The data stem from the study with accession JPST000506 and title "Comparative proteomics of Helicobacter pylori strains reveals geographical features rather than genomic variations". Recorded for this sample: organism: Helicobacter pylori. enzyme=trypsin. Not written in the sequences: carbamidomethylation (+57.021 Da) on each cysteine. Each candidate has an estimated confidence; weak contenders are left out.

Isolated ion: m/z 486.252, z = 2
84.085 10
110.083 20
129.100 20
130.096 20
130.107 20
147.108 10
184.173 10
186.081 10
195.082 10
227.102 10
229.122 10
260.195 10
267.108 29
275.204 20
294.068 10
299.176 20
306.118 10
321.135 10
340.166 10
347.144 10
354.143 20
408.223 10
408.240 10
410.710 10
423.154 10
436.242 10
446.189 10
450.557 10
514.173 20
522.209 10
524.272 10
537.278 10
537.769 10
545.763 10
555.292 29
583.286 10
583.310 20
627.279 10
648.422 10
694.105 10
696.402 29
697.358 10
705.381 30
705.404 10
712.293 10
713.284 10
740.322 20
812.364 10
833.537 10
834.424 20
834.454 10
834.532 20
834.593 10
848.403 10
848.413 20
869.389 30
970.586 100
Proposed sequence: HESCVVLK
Estimated confidence: good
Modifications: only the fixed ones; Explained intensity: 16%; Backbone bonds with an ion: 6 of 7; Residues whose order the peaks leave open: none
Annotated peaks:
84.085 10 none
110.083 20 none
129.100 20 y1-H2O
130.096 20 none
130.107 20 none
147.108 10 y1
184.173 10 none
186.081 10 none
195.082 10 none
227.102 10 none
229.122 10 none
260.195 10 y2
267.108 29 b2
275.204 20 none
294.068 10 none
299.176 20 none
306.118 10 none
321.135 10 none
340.166 10 none
347.144 10 none
354.143 20 b3
408.223 10 none
408.240 10 none
410.710 10 none
423.154 10 none
436.242 10 none
446.189 10 none
450.557 10 none
514.173 20 b4
522.209 10 none
524.272 10 none
537.278 10 none
537.769 10 none
545.763 10 none
555.292 29 none
583.286 10 none
583.310 20 none
627.279 10 none
648.422 10 none
694.105 10 none
696.402 29 none
697.358 10 none
705.381 30 none
705.404 10 y6
712.293 10 b6
713.284 10 none
740.322 20 none
812.364 10 none
833.537 10 none
834.424 20 none
834.454 10 y7
834.532 20 none
834.593 10 none
848.403 10 none
848.413 20 none
869.389 30 none
970.586 100 none